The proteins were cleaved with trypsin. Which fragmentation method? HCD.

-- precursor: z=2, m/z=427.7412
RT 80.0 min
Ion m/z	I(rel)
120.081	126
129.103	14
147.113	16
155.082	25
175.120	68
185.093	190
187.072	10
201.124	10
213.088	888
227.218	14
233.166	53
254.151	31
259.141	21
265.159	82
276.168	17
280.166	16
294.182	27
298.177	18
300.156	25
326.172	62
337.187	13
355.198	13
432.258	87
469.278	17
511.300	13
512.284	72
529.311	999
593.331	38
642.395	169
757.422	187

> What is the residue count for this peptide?
Peptide length = 7 residues.

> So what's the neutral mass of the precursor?
(m/z − 1.00728) × 2 = 853.468 Da.

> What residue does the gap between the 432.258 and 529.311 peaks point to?
The match is proline (P): gap 97.053, residue mass 97.053.

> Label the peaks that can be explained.
y1 +R 175.120; y3 +KE 432.258; y4 +P 529.311; y4^2 265.159; y5 +L 642.395; y6 +D 757.422; b2 +PD 213.088; b3 +L 326.172; y4-H2O 511.300; y4-NH3 512.284; a2 185.093; a3 298.177; internal-PKE-H2O 337.187; internal-PKE 355.198

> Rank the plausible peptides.
PDLPKER - very likely

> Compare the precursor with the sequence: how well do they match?
The error is +2.4 ppm, given a calculated m/z of 427.7402.

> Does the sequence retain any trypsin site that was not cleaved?
Missed after K5; count 1.

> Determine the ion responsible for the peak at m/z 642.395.
That peak, m/z 642.395, is y5: the last 5 residues (LPKER), charge 1+.

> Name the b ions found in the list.
b2 and b3.